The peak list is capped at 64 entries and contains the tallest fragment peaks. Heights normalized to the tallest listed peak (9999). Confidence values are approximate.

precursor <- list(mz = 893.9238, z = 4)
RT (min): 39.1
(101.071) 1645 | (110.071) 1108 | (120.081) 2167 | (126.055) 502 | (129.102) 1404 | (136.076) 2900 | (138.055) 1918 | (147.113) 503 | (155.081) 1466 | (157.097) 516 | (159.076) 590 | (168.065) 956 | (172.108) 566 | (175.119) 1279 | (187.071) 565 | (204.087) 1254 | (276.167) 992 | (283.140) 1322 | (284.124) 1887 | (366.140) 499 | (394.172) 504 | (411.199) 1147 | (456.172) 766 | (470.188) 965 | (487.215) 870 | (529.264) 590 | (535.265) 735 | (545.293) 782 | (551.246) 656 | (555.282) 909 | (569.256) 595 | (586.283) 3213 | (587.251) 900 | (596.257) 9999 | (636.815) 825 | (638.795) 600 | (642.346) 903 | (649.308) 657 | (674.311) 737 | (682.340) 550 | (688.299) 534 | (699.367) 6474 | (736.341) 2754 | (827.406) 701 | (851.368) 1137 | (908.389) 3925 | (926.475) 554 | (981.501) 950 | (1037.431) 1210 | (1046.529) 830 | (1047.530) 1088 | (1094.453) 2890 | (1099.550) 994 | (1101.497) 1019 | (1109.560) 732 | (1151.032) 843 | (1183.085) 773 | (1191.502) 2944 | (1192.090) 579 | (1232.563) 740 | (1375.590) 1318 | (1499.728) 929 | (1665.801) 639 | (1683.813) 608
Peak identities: 175.119 -> y1 +R | 276.167 -> y2 +T | 535.265 -> y4 +C(cam)V | 649.308 -> y5 +N | 736.341 -> y6 +S | 851.368 -> y7 +D | 908.389 -> y8 +G | 1037.431 -> y9 +E | 1094.453 -> y10 +G | 1191.502 -> y11 +P | 596.257 -> y11^2 | 1375.590 -> y13 +PS | 688.299 -> y13^2 | 1101.497 -> y20^2 | 1151.032 -> y21^2 +V | 1232.563 -> y22^2 +Y | 187.071 -> b2 +AD | 487.215 -> b4 +DK(cam) | 586.283 -> b5 +V | 699.367 -> b6 +L | 981.501 -> b9 +PGQ | 1109.560 -> b10 +Q | 555.282 -> b10^2 | 636.815 -> b11^2 +Y | 1099.550 -> b19^2 | 587.251 -> y11-H2O^2 | 470.188 -> b4-NH3 | 569.256 -> b5-NH3 | 682.340 -> b6-NH3 | 1183.085 -> b21-NH3^2 | 159.076 -> a2 | 155.081 -> internal PG | 283.140 -> internal PGQ | 284.124 -> internal PGE | 411.199 -> internal PGQQ | 456.172 -> internal PGEGD | 101.071 -> imm Q | 110.071 -> imm H | 136.076 -> imm Y
Candidate: ADDK(cam)VLPGQQYVYVLHANEPSPGEGDSNC(cam)VTR
Confidence in the match: weak, 40%
Other candidates: (cam)-ADDKVLPGQQYVYVLHANEPSPGEGDSNC(cam)VTR [very weak, 25%]

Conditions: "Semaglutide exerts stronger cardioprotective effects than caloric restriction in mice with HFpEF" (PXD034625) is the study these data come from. Sample: Mus musculus. Sample conditions: material: blood plasma. Peptides were generated by digestion with trypsin. Spectra were acquired by HCD fragmentation.